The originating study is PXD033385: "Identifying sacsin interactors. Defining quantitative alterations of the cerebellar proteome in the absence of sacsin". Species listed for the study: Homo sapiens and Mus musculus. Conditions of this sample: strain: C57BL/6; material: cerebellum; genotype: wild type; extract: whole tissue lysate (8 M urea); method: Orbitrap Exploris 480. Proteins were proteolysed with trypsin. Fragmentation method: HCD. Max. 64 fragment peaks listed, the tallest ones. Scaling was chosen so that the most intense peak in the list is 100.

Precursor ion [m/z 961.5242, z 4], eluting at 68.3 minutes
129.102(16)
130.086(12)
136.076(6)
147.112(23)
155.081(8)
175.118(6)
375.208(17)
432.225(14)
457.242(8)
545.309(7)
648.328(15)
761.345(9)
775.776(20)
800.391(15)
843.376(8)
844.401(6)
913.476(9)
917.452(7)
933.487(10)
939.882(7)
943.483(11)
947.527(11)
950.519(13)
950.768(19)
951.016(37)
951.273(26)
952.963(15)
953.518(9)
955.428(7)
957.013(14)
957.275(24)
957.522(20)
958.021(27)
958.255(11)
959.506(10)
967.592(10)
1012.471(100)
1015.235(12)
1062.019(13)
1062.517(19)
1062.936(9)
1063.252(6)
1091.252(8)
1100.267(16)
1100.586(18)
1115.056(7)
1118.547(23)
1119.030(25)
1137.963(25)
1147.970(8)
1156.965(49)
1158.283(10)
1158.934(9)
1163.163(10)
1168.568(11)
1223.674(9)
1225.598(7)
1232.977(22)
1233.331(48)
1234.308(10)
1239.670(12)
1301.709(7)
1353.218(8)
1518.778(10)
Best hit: TLRGQEDLILSYEPVTRQEINYTRPVIILGPMK
Posterior probability: 0.90
Calculated mass: 3842.0764 Da; Precursor mass error: -2.3 ppm; Matched intensity: 38%; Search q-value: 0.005
Peaks accounted for:
147.112	y1
375.208	y3
432.225	y4
545.309	y5
967.592	y9
1163.163	y20 2+
775.776	y20 3+
1015.235	y26 3+
1158.283	y30 3+
800.391	b7
913.476	b8
457.242	b8 2+
1518.778	b13
959.506	b24 3+
1100.267	b28 3+
1137.963	b29 3+
1156.965	b30 3+
1232.977	b32 3+
129.102	y1-H2O
130.086	y1-NH3
957.013	precursor-H2O 4+
957.275	precursor-NH3 4+
136.076	Imm-Y
957.522	precursor-NH3 4+ 13C